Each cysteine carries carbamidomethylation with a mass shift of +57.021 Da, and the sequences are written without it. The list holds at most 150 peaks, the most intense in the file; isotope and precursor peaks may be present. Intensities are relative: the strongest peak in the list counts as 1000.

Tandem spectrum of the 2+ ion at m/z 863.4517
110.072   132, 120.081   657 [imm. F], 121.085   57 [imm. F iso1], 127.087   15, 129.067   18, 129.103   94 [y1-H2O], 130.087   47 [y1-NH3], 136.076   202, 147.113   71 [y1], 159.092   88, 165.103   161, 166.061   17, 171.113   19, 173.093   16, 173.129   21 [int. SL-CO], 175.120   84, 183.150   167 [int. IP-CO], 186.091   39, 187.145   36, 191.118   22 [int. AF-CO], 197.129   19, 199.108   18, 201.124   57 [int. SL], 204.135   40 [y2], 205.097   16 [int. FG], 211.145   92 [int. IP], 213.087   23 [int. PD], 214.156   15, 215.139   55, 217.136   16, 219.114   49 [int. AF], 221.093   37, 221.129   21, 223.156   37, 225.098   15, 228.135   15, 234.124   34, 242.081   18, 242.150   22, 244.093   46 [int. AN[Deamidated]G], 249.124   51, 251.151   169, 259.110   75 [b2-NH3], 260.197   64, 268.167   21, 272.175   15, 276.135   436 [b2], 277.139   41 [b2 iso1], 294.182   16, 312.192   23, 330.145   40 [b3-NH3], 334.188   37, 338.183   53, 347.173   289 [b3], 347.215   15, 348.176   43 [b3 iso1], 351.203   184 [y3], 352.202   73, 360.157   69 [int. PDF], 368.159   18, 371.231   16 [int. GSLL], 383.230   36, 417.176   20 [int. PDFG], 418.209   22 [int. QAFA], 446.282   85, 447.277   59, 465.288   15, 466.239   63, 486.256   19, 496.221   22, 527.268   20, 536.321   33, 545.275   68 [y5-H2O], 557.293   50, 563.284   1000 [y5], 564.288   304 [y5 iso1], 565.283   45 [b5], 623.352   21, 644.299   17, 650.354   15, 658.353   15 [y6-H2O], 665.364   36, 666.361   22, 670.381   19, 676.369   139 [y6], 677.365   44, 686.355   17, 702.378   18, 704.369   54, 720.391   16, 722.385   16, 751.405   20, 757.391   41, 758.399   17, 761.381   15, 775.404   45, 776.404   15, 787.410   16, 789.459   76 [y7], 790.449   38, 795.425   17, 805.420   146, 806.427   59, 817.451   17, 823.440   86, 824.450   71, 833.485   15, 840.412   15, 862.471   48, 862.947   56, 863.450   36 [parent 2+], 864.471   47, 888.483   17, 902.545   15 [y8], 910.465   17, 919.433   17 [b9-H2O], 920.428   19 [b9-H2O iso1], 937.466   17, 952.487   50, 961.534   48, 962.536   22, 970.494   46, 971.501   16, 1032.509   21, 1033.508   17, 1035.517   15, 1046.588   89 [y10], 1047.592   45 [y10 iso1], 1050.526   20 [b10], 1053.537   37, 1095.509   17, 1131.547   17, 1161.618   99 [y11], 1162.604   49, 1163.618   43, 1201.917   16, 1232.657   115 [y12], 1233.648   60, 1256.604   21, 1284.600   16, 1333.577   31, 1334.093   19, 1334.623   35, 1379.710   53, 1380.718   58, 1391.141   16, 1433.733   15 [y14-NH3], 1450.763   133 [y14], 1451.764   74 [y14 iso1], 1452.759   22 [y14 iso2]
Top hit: FQAFAN[Deamidated]GSLLIPDFGK - 99%
Chemical formula: C82H120N18O23; Intensity explained: 56%; Bonds covered: 12 of 15; Species: Homo sapiens; Observed mass: 1724.889 Da; Order not shown by the fragments: F1-Q2, G7-S8, P12-D13

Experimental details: Organism(s): Homo sapiens. The peptides come from proteins digested with trypsin. Fragmentation mode: HCD.